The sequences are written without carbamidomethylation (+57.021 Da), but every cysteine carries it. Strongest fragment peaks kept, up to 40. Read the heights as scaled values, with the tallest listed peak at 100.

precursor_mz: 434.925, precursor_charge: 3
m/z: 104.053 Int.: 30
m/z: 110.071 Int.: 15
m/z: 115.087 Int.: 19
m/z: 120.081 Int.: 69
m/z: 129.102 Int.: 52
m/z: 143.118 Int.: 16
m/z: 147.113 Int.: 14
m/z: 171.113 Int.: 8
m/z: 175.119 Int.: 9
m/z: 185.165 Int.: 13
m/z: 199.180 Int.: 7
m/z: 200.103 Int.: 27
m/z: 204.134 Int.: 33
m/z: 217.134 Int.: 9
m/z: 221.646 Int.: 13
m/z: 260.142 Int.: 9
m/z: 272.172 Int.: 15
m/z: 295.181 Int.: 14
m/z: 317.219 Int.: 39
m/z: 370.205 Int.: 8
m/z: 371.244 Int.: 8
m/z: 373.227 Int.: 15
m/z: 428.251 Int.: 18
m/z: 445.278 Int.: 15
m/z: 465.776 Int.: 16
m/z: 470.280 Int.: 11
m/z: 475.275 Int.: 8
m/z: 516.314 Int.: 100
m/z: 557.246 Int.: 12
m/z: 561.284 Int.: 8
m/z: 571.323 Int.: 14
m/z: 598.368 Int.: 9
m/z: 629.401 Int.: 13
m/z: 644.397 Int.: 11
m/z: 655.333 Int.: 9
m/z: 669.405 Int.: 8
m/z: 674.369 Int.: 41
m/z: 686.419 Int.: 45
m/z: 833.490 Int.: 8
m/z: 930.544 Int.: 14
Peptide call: MKIPFGIAQIGK [secure]
Chemical formula: C61H103N15O14S
Theoretical neutral mass: 1301.7530 Da
Matched intensity: 74%
Cleavages seen: 10 of 11
Observed mass: 1301.753 Da
Order not fixed by the main ion series: M1-K2
Fragment matches: [(147.113, "y1 +K"), (204.134, "y2 +G"), (317.219, "y3 +I"), (445.278, "y4 +Q"), (516.314, "y5 +A"), (629.401, "y6 +I"), (686.419, "y7 +G"), (833.490, "y8 +F"), (930.544, "y9 +P"), (465.776, "y9++"), (260.142, "b2 +MK"), (373.227, "b3 +I"), (470.280, "b4 +P"), (674.369, "b6 +FG"), (129.102, "y1-H2O"), (428.251, "y4-NH3"), (143.118, "GI-CO internal"), (171.113, "GI internal"), (200.103, "AQ internal"), (104.053, "immonium M"), (120.081, "immonium F")]

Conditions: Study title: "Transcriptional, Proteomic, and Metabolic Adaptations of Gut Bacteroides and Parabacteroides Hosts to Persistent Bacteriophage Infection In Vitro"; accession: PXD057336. Digest: trypsin. Run on Orbitrap Exploris 480, fragmented with HCD.